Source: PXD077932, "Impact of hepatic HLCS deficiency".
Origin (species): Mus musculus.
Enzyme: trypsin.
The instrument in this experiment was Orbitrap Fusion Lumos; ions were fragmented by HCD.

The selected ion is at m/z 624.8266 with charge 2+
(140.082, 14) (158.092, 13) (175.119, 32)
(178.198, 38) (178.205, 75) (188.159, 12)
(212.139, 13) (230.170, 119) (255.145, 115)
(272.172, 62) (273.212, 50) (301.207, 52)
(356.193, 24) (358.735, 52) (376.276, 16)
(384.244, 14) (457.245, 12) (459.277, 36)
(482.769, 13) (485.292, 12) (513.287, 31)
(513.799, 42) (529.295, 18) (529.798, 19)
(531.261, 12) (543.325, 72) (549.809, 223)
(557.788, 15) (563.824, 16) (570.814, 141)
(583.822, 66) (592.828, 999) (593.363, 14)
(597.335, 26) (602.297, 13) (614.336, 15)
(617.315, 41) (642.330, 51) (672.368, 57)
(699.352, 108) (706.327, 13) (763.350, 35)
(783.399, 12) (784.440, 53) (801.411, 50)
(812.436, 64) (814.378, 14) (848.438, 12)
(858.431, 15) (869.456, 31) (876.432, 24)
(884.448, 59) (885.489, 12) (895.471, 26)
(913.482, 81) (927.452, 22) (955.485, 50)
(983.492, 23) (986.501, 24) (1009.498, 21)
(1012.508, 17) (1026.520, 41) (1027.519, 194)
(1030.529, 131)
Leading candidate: [TMT6plex]-AM[Oxidation]EEGLTPR (prob. 0.99)
PTMs: a TMT 6/10/11-plex tag on the N-terminus and oxidation on M2 | Elemental formula: C49[13C]4H90N13[15N]O18S | Precursor error: +0.3 ppm | Explained intensity: 57% | Protein's organism: Mus musculus
Marked peaks: y1 175.119, y2 272.172, y5 543.325, y6 672.368, y7 801.411, b1 301.207, b4 706.327, b5 763.350, b6 876.432, y1-17 158.092, y2-17 255.145, y3-17 356.193, y7-18 783.399, y8-64 884.448, b2-64 384.244, b3-64 513.287, b4-64 642.330, b5-64 699.352, b6-64 812.436, b6-18 858.431, b7-64 913.482, a1 273.212, a6 848.438, precursor-64^2+ 592.828, tag ion 230.170